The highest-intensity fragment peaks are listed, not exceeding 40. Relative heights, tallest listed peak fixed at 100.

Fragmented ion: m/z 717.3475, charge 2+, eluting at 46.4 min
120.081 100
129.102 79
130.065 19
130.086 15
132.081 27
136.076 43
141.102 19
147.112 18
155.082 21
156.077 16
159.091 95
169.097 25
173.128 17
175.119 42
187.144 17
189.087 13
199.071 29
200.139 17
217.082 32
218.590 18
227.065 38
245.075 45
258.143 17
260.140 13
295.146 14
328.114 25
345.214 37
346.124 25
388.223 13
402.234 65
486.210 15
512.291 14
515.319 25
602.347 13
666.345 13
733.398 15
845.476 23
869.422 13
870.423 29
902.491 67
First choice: EDTWGGSVSLGPTK
Certainty: 99%
PTMs: none
Elemental formula: C62H96N16O23
Calculated monoisotopic mass: 1432.6834 Da
Precursor mass error: -2.1 ppm
Matched intensity: 54%
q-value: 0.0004
Protein: Uncharacterized protein (NFIA_001310, A1DJ95)
Position in protein: 22-35
Ions assigned: 159.091 (imm. W), 129.102 (y(1)-H2O), 902.491 (y(10)), 402.234 (y(4)), 245.075 (b(2)), 227.065 (b(2)-H2O), 345.214 (y(3)), 217.082 (a(2)), 515.319 (y(5)), 328.114 (b(3)-H2O), 346.124 (b(3)), 845.476 (y(9)), 155.082 (internal GP), 147.112 (y(1)), 258.143 (internal SLG), 130.086 (y(1)-NH3), 602.347 (y(6))

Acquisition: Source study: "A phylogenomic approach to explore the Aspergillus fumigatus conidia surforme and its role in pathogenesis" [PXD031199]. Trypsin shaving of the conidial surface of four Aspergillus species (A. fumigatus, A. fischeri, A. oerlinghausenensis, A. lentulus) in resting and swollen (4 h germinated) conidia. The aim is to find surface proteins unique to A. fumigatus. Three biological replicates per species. Digestion of the proteins employed trypsin. Which instrument? Q Exactive HF.